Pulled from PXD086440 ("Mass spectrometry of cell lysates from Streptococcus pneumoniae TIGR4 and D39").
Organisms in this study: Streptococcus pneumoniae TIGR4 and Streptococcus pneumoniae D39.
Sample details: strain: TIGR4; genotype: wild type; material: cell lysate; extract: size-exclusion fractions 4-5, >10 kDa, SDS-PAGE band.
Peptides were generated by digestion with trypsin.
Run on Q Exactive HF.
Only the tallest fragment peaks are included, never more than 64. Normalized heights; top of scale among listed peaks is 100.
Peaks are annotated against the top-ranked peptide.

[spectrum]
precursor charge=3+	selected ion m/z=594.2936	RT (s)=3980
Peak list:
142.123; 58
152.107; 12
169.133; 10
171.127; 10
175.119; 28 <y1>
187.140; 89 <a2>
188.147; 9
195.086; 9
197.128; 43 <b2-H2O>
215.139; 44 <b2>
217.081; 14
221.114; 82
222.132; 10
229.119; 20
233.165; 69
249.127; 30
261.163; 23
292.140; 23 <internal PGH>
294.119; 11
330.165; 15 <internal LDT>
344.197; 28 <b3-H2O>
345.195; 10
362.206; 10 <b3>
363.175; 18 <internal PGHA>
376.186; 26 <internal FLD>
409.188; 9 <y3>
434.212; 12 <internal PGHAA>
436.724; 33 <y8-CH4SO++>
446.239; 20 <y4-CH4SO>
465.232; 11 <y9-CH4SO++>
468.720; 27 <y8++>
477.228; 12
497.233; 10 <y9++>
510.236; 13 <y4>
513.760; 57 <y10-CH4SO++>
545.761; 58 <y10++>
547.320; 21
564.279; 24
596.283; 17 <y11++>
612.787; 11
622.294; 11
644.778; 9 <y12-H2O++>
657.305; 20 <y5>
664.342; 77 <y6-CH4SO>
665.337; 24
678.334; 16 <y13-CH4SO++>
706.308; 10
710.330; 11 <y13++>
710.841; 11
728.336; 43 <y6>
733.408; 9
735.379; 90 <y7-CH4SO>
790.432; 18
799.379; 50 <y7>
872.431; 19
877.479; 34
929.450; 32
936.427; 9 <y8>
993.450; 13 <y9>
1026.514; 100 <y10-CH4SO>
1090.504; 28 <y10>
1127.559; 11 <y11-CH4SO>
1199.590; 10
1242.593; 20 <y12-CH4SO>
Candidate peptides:
  ITFLDTPGHAAFTSM[+15.9949]R: confident, 99%
Mods: oxidation on M15
Formula: C79H121N21O24S
Calculated monoisotopic mass: 1779.8614 Da
Share of listed intensity explained: 64%
Taxon: Streptococcus pneumoniae